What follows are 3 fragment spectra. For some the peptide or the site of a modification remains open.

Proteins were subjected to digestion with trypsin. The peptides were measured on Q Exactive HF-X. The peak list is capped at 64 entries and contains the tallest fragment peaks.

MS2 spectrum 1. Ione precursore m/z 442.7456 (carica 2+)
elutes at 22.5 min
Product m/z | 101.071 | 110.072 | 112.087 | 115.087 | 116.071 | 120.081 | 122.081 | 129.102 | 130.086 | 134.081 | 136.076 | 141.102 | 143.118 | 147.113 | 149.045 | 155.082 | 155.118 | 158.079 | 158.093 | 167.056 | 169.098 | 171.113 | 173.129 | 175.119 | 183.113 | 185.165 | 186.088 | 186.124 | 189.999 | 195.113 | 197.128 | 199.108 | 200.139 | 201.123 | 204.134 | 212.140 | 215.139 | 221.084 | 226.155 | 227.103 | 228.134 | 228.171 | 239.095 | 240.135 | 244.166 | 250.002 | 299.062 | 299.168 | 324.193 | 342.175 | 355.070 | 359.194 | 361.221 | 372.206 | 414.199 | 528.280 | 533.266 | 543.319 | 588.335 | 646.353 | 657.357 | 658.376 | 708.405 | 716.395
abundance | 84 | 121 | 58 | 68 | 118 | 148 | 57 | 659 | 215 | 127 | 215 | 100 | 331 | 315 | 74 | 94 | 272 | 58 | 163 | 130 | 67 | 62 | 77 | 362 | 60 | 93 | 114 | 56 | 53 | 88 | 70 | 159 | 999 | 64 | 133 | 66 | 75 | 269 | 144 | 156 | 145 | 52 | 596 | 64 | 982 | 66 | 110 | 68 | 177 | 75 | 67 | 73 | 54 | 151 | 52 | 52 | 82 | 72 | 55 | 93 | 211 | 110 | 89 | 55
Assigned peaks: 147.11 y1 +K; 244.17 y2 +P; 359.19 y3 +D; 657.36 y6 +QGL; 228.13 b2 +NL; 129.10 y1-H2O; 130.09 y1-NH3; 226.16 y2-H2O; 200.14 a2; 414.20 internal-QGLD; 101.07 immonium Q
Best hit: NLQGLDPK
Match confidence: high
Not ruled out: -
Precursor mass error: +0.4 ppm
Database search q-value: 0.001
Stretches of unproven order: N1-L2, Q3-L5

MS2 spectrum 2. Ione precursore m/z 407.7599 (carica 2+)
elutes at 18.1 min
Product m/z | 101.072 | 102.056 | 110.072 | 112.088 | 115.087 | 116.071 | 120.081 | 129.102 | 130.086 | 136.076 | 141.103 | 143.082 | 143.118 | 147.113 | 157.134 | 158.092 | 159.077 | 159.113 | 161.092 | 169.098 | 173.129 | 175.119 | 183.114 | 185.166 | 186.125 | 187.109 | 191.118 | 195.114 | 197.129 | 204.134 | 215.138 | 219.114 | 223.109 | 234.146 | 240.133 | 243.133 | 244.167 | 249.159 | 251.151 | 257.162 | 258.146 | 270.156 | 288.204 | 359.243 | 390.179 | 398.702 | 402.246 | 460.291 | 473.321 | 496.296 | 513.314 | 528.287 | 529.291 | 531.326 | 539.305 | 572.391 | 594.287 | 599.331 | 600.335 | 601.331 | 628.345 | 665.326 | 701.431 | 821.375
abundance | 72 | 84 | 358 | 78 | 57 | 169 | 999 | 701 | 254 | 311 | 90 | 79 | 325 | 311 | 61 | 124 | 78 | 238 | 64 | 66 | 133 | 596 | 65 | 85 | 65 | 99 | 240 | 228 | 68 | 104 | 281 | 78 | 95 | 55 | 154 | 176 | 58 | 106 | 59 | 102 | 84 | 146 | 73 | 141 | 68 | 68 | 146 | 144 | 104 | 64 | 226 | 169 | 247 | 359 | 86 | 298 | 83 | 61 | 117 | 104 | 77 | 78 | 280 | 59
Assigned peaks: 175.12 y1 +R; 473.32 y4 +AVK; 572.39 y5 +V; 701.43 y6 +E; 243.13 b2 +LE; 158.09 y1-NH3; 215.14 a2; 102.06 immonium E; 112.09 immonium R-NH3
Best hit: LEVAVKR
Match confidence: low
Not ruled out: LEVIKGR - very low

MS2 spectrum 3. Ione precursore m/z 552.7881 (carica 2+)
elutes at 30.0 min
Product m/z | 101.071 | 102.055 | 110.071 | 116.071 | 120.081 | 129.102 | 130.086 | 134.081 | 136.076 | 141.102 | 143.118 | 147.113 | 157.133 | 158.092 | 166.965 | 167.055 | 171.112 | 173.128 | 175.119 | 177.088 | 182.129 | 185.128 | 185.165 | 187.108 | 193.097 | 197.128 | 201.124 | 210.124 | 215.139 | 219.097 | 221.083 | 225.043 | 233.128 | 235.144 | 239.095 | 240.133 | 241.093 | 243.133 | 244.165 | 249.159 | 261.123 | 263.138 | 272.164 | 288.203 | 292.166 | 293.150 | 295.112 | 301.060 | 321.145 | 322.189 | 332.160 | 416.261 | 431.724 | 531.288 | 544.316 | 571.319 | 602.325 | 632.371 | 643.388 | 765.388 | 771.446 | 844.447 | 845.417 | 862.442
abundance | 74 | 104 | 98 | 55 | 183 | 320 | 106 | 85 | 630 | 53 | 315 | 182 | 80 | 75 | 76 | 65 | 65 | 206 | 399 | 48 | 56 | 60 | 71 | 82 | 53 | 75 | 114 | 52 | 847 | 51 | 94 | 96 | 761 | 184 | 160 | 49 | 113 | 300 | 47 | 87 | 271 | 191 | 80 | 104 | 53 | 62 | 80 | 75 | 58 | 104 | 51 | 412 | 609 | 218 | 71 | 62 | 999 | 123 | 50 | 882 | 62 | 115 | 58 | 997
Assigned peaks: 175.12 y1 +R; 288.20 y2 +L; 416.26 y3 +Q; 531.29 y4 +D; 602.33 y5 +A; 765.39 y6 +Y; 862.44 y7 +P; 431.72 y7(2+); 243.13 b2 +LE; 158.09 y1-NH3; 293.15 y5-NH3(2+); 845.42 y7-NH3; 215.14 a2; 233.13 internal-PY-CO; 261.12 internal-PY; 332.16 internal-PYA; 101.07 immonium Q; 102.06 immonium E; 136.08 immonium Y
Best hit: LEPYADQLR
Match confidence: very high
Not ruled out: -
Precursor mass error: +0.5 ppm
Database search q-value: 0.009
Stretches of unproven order: L1-E2